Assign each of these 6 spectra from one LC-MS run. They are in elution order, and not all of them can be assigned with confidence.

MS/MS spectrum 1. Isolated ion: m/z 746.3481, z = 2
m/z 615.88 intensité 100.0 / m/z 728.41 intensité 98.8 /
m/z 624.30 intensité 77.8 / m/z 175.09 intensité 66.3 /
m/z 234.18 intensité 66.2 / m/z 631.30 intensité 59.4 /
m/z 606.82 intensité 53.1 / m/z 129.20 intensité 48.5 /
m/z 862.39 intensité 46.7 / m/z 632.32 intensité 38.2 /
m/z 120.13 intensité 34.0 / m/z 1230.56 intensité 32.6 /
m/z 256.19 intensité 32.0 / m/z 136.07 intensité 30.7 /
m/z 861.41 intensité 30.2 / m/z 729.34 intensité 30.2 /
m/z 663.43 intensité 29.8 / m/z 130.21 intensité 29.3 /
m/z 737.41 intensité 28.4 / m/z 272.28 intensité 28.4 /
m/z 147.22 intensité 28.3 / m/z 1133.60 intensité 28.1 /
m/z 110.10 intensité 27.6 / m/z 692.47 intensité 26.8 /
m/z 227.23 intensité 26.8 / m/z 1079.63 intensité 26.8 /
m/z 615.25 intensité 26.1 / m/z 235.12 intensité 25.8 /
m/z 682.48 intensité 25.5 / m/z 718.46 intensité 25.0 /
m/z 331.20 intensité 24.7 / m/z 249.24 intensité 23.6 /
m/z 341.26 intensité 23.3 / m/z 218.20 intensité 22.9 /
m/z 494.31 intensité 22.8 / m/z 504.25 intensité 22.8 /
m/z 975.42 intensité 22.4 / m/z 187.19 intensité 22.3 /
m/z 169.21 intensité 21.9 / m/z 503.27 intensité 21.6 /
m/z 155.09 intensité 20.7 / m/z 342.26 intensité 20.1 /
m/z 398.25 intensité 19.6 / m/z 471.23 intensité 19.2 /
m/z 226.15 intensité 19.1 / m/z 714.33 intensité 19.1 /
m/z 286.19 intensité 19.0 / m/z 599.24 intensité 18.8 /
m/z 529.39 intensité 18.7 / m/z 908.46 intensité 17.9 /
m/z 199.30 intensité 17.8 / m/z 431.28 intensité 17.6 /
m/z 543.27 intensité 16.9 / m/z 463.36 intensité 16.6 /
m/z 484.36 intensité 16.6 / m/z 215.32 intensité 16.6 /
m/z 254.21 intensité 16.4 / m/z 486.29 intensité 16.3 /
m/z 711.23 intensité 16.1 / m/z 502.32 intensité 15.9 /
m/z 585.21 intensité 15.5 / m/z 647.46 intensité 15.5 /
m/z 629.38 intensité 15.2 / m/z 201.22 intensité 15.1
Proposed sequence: EDPAGN(+0.98)YIHYGVR - less likely, 30%; else none of these - more likely than not, 70%
Annotation: 110.10 imm. H, 136.07 imm. Y, 175.09 y1, 256.19 y2-H2O, 331.20 y3, 494.31 y4, 585.21 b6, 624.30 y11 2+, 631.30 y5, 737.41 p-H2O 2+, 861.41 b8, 1079.63 y9, 1133.60 y10-NH3 or a10

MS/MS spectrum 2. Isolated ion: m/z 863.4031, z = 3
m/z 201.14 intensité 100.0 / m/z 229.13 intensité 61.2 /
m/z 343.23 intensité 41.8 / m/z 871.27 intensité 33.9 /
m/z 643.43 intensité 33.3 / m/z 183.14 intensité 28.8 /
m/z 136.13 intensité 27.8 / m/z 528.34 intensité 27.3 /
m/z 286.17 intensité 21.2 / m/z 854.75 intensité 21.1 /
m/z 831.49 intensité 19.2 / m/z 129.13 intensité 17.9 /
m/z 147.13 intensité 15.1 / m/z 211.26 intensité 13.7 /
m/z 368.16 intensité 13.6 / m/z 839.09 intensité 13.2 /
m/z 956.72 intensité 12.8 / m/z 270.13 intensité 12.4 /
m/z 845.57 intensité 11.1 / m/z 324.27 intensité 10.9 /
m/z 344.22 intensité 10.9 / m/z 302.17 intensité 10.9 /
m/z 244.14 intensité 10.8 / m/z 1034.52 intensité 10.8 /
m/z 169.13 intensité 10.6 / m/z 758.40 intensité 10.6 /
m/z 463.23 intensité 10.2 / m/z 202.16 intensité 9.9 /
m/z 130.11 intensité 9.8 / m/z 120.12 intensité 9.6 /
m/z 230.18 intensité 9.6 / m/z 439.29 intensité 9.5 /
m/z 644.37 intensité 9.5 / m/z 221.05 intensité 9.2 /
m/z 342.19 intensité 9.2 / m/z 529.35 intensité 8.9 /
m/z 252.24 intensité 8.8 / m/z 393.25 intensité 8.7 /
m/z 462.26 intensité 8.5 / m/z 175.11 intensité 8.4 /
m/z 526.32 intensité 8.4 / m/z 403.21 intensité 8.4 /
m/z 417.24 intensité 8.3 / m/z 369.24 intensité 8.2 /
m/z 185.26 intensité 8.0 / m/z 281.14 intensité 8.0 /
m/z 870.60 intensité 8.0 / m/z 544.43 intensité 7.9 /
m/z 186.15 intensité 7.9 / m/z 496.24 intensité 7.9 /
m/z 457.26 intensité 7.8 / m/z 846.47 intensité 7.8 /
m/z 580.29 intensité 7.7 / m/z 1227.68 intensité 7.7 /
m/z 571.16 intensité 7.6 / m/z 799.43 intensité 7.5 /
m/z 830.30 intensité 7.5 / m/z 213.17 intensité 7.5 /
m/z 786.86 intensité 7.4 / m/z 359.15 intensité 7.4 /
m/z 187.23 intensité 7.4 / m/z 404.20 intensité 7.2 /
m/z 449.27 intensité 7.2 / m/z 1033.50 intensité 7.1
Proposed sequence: EVIDGYGNPATFYQM(+15.99)QDN(+0.98)GKPVK - almost certain, 98%
Annotation: 120.12 imm. F, 129.13 y1-H2O, 136.13 imm. Y, 147.13 y1, 201.14 a2, 229.13 b2, 324.27 b3-H2O, 342.19 b3, 343.23 y3, 439.29 b4-H2O, 457.26 b4, 496.24 b5-H2O, 528.34 y5, 529.35 y5 iso1, 643.43 y6, 644.37 y6 iso1, 758.40 y7, 786.86 y13 2+, 830.30 b8-H2O, 871.27 y15 2+, 956.72 y17 2+, 1033.50 y9

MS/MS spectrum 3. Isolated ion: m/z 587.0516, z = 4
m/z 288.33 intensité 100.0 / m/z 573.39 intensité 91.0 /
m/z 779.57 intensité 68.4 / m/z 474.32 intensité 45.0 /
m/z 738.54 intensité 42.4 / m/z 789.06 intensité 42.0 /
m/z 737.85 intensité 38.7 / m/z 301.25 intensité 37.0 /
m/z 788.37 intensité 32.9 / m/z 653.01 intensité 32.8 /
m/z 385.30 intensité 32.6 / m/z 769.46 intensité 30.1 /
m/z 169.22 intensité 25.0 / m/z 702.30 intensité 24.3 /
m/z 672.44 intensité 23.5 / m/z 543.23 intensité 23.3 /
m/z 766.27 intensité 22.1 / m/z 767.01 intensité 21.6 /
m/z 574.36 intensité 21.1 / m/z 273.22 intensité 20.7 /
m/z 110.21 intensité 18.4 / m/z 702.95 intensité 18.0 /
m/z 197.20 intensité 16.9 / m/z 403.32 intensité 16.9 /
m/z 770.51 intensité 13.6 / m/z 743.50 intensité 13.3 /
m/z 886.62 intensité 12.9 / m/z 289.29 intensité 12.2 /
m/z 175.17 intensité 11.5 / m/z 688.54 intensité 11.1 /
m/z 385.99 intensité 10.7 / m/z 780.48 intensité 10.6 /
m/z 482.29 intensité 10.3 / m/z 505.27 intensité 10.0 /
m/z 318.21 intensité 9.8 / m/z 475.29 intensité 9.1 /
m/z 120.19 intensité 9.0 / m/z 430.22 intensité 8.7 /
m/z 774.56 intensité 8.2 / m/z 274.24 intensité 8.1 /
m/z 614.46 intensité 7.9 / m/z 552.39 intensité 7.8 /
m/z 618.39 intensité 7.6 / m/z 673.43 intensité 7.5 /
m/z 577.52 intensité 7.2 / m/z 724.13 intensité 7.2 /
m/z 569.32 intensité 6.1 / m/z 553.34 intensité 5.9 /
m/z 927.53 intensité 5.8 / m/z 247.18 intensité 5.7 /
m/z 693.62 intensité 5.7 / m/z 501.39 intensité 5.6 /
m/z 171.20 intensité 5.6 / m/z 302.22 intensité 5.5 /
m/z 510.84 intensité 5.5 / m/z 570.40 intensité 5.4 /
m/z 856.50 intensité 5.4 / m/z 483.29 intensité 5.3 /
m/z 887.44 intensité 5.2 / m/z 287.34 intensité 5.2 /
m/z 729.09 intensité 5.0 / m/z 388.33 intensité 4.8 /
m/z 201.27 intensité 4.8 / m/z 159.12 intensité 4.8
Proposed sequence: HYFGINWDRDVATPVVADIR at M+1 - almost certain, 99%
Annotation: 110.21 imm. H, 120.19 imm. F, 159.12 imm. W, 175.17 y1, 273.22 a2, 287.34 y5 2+, 288.33 y2, 301.25 b2, 385.30 y7 2+ or y3-H2O, 403.32 y3, 430.22 b3-H2O, 474.32 y4, 475.29 y4 iso1, 505.27 b4, 569.32 y11-H2O 2+, 573.39 y5, 574.36 y5 iso1, 618.39 b5, 653.01 b10 2+, 672.44 y6, 673.43 y6 iso1, 702.30 b11 2+, 737.85 b12 2+, 769.46 y7, 770.51 y7 iso1, 779.57 b13-H2O 2+, 788.37 b13 2+, 886.62 b15 2+

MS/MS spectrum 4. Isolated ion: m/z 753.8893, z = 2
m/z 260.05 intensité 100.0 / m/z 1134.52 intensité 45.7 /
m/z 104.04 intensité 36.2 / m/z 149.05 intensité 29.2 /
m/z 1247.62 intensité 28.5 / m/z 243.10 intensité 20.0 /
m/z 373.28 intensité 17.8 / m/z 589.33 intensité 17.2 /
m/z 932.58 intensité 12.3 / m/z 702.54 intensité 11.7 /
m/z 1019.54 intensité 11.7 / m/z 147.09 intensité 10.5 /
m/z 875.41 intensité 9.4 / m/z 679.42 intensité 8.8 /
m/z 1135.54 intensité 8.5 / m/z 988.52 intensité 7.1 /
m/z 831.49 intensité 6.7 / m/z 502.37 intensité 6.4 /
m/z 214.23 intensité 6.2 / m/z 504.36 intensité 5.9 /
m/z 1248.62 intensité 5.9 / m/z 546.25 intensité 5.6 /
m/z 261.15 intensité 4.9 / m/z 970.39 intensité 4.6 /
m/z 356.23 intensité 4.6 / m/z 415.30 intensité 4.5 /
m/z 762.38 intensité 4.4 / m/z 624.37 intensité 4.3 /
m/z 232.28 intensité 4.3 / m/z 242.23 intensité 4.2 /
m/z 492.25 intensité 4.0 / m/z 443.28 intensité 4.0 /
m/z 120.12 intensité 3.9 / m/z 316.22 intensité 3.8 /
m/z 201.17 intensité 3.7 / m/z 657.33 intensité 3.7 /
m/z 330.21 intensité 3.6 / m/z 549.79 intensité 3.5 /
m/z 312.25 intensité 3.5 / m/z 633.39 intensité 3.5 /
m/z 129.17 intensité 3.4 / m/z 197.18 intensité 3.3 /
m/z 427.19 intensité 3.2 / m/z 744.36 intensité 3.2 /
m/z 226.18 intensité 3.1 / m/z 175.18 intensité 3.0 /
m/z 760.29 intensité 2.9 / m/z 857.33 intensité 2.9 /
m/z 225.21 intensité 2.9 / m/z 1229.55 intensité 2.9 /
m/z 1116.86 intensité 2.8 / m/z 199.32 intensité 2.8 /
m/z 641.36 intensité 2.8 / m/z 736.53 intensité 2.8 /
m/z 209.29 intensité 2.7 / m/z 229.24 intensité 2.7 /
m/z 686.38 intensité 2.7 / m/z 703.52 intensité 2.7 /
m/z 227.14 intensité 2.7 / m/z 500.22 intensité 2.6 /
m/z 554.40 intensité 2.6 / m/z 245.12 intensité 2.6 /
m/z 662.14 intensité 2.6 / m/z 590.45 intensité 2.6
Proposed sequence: MQLN(+0.98)STEISELIK - almost certain, 98%
Annotation: 129.17 y1-H2O, 147.09 y1, 243.10 b2-NH3, 260.05 b2, 373.28 y3 or b3, 502.37 y4, 589.33 y5, 590.45 y5 iso1, 624.37 y11 2+, 679.42 y12-H2O 2+, 702.54 y6, 703.52 y6 iso1, 831.49 y7, 932.58 y8, 988.52 b9-NH3, 1019.54 y9, 1134.52 y10 or b10, 1229.55 b11-H2O, 1247.62 b11 or y11

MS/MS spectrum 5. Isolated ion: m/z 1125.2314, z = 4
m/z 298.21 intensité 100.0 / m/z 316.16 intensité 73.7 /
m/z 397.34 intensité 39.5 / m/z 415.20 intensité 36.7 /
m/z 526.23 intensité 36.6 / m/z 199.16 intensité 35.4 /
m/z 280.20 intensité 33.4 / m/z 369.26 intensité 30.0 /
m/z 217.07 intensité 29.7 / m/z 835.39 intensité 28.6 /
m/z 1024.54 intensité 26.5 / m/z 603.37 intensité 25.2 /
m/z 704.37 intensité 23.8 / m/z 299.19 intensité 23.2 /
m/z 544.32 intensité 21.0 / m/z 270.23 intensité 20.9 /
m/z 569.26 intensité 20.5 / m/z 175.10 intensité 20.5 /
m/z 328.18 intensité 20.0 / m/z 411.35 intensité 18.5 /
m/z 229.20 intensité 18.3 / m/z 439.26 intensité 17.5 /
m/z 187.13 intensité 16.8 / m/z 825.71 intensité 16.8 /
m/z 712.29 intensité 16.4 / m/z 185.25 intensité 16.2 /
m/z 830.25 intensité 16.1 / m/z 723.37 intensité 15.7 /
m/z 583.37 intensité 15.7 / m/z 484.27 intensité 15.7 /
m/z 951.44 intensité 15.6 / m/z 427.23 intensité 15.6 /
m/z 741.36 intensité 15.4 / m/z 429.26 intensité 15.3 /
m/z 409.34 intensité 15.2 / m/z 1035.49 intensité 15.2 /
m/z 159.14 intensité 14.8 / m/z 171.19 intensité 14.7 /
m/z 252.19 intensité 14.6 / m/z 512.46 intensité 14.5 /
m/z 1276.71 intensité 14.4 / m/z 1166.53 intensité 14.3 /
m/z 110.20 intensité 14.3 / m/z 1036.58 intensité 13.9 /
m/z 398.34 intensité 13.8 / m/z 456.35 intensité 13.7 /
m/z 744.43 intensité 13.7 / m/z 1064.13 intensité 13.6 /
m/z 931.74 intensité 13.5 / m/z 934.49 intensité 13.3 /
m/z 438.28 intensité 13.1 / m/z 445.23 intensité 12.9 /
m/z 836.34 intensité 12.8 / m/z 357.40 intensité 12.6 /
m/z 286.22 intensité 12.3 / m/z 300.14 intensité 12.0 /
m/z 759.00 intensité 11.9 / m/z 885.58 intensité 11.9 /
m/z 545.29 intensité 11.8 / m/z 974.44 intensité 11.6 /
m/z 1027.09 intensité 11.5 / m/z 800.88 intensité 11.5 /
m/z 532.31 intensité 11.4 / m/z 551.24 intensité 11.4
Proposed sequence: ESVVEWLMTNHPHDC(+57.02)PVC(+57.02)EEGGNC(+57.02)HLQDMTVMTGHSFR at M+1 - more likely than not, 80%; else ESVVEWLMTN(+0.98)HPHDC(+57.02)PVC(+57.02)EEGGNC(+57.02)HLQDMTVMTGHSFR - less likely, 10%
Annotation, assuming the first: 110.20 imm. H, 159.14 imm. W, 175.10 y1, 217.07 b2, 298.21 b3-H2O, 316.16 b3, 409.34 y3, 415.20 b4, 526.23 b5-H2O, 544.32 b5, 603.37 y5, 704.37 y6, 712.29 b6-H2O or b12 2+, 835.39 y7, 836.34 y7 iso1, 934.49 y8, 974.44 b8, 1035.49 y9, 1166.53 y10

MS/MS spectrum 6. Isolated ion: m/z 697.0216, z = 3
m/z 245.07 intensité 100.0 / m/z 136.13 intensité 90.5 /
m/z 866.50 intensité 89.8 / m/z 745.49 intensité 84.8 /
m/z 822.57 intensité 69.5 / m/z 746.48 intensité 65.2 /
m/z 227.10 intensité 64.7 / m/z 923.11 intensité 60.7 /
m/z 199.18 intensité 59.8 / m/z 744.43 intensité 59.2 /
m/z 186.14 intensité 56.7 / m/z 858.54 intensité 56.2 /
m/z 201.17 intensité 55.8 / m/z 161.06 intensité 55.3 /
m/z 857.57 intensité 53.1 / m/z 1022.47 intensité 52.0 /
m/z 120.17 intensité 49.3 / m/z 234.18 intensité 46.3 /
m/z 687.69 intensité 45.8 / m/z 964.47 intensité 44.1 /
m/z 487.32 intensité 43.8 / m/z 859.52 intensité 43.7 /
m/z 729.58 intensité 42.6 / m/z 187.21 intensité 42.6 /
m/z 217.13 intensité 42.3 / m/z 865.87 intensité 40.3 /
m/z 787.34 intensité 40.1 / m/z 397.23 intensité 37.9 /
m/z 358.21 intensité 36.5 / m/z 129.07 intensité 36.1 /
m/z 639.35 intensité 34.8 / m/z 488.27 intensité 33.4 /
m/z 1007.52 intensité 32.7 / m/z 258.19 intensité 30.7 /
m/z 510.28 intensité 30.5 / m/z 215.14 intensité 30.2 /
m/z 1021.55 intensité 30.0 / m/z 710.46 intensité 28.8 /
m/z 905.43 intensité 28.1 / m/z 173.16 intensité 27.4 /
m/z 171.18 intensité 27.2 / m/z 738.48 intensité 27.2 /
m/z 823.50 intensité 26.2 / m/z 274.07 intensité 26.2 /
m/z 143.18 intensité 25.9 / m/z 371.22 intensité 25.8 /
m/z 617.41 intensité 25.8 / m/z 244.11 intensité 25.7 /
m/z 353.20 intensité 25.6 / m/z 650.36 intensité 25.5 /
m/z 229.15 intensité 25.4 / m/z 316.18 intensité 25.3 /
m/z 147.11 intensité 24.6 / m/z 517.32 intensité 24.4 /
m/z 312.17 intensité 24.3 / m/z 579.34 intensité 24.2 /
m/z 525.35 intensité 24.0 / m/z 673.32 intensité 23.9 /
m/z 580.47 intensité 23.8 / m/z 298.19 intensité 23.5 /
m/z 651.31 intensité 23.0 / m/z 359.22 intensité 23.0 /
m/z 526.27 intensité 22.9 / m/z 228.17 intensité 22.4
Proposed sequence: (+43.01)-SDLSADINEHLIVELYSK - highly likely, 85%; else none of these - less likely, 15%
Annotation: 136.13 imm. Y, 147.11 y1, 234.18 y2, 397.23 y3, 510.28 y4, 517.32 b5, 525.35 y13 3+, 639.35 y5, 673.32 y11 2+, 729.58 y12 2+, 738.48 y6, 745.49 b7, 787.34 y13 2+, 822.57 y14 2+, 865.87 y15 2+, 964.47 y8

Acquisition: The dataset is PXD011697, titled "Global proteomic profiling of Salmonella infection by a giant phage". The biological source of the sample is Salmonella phage SPN3US. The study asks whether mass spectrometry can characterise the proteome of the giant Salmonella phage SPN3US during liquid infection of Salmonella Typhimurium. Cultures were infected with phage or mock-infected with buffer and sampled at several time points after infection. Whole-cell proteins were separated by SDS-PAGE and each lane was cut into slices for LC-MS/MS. Experimental condition: material: cells; medium: M9CA medium with glucose. Peptides were generated by digestion with trypsin. Measurements were performed with Orbitrap Fusion Lumos as the instrument. Fragments were measured at unit resolution, so match them within 0.5 m/z.